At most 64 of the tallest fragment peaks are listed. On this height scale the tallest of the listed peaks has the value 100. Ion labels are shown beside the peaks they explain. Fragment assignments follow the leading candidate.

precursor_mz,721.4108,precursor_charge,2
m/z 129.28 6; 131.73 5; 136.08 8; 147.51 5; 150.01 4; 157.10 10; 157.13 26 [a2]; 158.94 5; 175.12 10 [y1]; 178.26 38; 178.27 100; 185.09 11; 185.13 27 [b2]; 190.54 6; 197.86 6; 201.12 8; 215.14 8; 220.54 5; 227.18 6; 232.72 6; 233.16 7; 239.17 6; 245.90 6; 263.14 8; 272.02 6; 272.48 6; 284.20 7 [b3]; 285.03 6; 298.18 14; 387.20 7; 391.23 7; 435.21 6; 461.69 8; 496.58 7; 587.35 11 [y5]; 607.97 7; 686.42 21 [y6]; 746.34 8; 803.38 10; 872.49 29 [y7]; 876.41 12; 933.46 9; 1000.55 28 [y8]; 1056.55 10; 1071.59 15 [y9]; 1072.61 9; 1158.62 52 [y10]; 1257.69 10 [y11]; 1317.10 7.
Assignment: ALVSAQWVVEALR
Match confidence: 99%
Modifications: none
Formula: C66H108N18O18
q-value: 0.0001
Protein match: Sulfurtransferase (MPST, A0A096NJU6)
Neutral mass: 1440.807 Da
Order not fixed by the main ion series: A1-L2, V9-L12

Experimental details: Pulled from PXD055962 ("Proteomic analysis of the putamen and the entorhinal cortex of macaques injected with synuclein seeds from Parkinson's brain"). Conditions of this sample: organism: Papio (baboon). Protease for the digest: trypsin. Spectra were acquired by HCD fragmentation; the instrument was Orbitrap Fusion Lumos.